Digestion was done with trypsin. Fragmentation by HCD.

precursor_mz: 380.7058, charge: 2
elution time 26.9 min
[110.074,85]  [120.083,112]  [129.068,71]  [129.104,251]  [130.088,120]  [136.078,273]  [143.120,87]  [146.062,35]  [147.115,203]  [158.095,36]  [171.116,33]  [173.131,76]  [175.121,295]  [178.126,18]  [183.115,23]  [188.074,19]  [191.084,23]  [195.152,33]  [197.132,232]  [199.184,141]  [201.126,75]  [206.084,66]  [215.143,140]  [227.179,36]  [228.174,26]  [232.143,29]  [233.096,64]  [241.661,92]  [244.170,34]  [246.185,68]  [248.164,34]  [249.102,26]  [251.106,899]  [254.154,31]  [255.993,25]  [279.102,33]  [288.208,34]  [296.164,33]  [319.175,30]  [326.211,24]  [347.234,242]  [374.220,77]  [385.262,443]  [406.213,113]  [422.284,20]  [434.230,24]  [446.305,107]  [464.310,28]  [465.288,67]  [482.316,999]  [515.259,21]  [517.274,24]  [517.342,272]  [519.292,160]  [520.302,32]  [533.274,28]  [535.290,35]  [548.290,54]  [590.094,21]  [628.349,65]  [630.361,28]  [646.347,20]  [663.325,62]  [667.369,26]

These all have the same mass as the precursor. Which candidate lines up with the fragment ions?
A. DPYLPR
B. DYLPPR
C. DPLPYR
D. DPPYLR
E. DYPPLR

E
Per candidate, the matched b and y ions number 2 for A, 4 for B, 1 for C, 2 for D and 6 for E.

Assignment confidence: highly likely, 90%
Assigned peaks:
  175.12 y(1)
  288.21 y(2)
  385.26 y(3)
  482.32 y(4)
  241.66 y(4)++
  279.10 b(2)
  158.10 y(1)-NH3
  465.29 y(4)-NH3
  628.35 y(5)-NH3
  251.11 a(2)
  136.08 imm. Y